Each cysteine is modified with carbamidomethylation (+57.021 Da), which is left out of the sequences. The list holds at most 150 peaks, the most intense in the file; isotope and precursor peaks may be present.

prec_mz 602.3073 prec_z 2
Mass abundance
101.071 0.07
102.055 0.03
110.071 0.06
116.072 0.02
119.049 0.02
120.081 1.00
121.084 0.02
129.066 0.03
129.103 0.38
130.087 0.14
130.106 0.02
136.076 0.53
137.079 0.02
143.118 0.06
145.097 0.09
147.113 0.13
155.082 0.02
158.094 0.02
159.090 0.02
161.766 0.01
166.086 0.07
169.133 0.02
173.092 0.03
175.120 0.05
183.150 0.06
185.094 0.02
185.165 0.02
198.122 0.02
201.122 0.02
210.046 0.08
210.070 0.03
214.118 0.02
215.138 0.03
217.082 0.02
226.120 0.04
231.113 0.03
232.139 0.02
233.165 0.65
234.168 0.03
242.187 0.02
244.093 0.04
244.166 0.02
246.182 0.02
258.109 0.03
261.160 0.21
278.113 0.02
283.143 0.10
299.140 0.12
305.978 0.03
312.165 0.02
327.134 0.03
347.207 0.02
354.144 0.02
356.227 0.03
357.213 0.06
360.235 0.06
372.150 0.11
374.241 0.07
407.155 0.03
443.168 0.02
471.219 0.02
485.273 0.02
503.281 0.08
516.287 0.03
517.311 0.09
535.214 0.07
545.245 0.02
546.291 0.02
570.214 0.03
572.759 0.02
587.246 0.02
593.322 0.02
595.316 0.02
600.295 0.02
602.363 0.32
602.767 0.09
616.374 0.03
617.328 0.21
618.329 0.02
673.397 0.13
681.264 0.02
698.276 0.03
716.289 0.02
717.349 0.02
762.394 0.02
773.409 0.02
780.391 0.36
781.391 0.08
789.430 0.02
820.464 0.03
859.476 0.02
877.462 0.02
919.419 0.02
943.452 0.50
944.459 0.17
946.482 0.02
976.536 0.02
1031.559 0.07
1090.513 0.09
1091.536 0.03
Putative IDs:
* LFYYNEQVK: 99%
PTMs: none
Matched intensity: 69%
Backbone bonds with an ion: 8 of 8
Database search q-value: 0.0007
Taxon: Clostridioides difficile
Measured neutral mass: 1202.600 Da
Stretches of unproven order: none
Interpreted peaks: 120.081 is F immonium, 233.165 is a2, 136.076 is Y immonium, 943.452 is y7, 129.103 is y1-H2O, 780.391 is y6, 261.160 is b2, 617.328 is y5, 944.459 is y7 isotope, 130.087 is y1-NH3, 147.113 is y1, 299.140 is int(YY-CO), 372.150 is int(NEQ), 1090.513 is y8, 503.281 is y4, 781.391 is y6 isotope, 374.241 is y3, 101.071 is Q immonium, 535.214 is int(YNEQ), 357.213 is y3-NH3, 244.093 is int(NE), 407.155 is int(YNE), 234.168 is a2 isotope, 356.227 is y3-H2O, 102.055 is E immonium, 258.109 is int(EQ), 327.134 is int(YY), 137.079 is Y immonium isotope, 471.219 is int(NEQV), 130.106 is y1-H2O isotope, 121.084 is F immonium isotope, 278.113 is int(YN), 485.273 is y4-H2O, 618.329 is y5 isotope, 600.295 is y5-NH3, 246.182 is y2, 354.144 is int(NEQ-H2O)

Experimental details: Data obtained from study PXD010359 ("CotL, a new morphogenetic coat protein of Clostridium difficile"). The sample was obtained from Clostridioides difficile 630. Sample details: strain: 630; material: spores; extract: total spore proteins, urea 8 M. The proteins underwent trypsin digestion. Fragment spectra were generated by HCD and measured on Q Exactive HF.